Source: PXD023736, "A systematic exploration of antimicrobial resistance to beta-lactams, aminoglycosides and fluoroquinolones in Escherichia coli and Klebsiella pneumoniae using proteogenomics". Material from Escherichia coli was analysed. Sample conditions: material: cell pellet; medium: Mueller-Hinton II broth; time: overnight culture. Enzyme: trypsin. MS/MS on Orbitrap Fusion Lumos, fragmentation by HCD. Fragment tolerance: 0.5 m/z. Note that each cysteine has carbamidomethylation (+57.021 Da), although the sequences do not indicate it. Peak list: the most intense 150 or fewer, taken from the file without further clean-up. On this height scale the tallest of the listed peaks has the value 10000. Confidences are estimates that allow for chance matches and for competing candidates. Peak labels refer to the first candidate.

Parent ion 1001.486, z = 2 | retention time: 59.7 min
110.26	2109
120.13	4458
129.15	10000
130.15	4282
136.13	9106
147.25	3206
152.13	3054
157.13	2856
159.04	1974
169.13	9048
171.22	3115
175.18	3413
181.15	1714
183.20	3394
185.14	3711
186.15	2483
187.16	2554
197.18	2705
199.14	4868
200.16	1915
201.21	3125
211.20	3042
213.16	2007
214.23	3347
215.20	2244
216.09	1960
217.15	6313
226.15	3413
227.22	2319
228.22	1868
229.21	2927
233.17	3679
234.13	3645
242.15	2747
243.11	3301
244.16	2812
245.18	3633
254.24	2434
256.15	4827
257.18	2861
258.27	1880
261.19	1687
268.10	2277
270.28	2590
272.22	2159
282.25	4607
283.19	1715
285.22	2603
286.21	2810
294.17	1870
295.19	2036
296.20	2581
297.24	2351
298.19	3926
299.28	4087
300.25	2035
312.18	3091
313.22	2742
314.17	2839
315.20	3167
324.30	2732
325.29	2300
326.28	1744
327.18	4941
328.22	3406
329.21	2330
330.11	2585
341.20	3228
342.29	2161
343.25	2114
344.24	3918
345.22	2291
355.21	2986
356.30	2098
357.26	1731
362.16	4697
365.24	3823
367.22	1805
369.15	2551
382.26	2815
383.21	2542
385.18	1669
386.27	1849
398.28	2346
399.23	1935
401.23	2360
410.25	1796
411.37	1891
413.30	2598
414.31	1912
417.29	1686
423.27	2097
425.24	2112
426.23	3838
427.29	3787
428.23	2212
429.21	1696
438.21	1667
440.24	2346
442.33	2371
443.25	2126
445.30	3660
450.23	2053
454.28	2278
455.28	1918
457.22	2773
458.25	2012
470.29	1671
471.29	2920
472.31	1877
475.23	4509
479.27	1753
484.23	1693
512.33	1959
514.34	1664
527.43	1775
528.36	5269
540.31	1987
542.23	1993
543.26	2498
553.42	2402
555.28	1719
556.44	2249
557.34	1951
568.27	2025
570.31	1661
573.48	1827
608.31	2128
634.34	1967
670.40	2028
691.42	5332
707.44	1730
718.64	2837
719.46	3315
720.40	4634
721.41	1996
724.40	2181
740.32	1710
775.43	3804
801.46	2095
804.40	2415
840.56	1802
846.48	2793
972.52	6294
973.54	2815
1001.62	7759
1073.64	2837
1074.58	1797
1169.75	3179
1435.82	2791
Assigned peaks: [(147.25, "y1"), (365.24, "y3"), (528.36, "y4"), (691.42, "y5"), (804.40, "y6"), (972.52, "y8"), (1073.64, "y9"), (245.18, "b2"), (475.23, "b4"), (129.15, "y1-H2O"), (457.22, "b4-H2O"), (570.31, "b5-H2O"), (217.15, "a2"), (136.13, "immonium Y"), (973.54, "y8 13C"), (1074.58, "y9 13C")]
Putative IDs:
- LMDDLGANVTPAIYYMSK	99%
Calculated monoisotopic mass: 2000.9587 Da
Intensity explained: 17%
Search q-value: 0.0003
Taxon: Escherichia coli
Order not fixed by the main ion series: L1-M2, L5-V9, P11-A12, M16-S17